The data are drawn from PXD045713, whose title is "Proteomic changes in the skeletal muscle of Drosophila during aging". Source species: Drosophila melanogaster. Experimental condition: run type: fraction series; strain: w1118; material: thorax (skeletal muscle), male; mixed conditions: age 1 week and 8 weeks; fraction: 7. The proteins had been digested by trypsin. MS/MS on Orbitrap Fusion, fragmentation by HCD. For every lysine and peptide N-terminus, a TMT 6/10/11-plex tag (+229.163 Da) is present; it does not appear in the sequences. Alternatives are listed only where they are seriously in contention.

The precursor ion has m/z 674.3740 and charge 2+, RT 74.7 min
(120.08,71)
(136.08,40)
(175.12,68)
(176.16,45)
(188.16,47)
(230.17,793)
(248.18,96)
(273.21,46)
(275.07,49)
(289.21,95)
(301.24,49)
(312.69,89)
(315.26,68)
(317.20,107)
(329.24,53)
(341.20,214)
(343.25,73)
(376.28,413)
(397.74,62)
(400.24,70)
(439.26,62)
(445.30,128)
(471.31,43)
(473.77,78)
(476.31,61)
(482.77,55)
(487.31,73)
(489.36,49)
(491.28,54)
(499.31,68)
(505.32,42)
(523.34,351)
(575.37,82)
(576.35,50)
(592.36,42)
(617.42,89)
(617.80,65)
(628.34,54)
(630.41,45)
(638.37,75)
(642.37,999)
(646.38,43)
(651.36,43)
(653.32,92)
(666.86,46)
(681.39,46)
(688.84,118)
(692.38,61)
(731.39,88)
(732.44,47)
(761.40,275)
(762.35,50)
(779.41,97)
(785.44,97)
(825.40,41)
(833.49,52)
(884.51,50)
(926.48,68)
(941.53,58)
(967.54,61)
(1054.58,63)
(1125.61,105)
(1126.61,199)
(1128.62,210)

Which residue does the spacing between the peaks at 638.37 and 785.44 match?
Spacing 147.07 -> phenylalanine (F), residue mass 147.07.

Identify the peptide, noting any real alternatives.
SM(ox)VFDFK - 99%

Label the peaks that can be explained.
mz,ion
376.28,y1
523.34,y2
638.37,y3
785.44,y4
884.51,y5
317.20,b1
825.40,b5
967.54,y6-CH4SO
400.24,b2-CH4SO
499.31,b3-CH4SO
646.38,b4-CH4SO
761.40,b5-CH4SO
289.21,a1
642.37,precursor-CH4SO++
120.08,imm(F)
230.17,intact tag

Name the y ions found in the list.
y1, y2, y3, y4 and y5.

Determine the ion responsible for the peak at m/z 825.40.
What appears at m/z 825.40 is b5, namely the first 5 residues (SMVFD), charge 1+.

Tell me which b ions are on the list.
b1 and b5.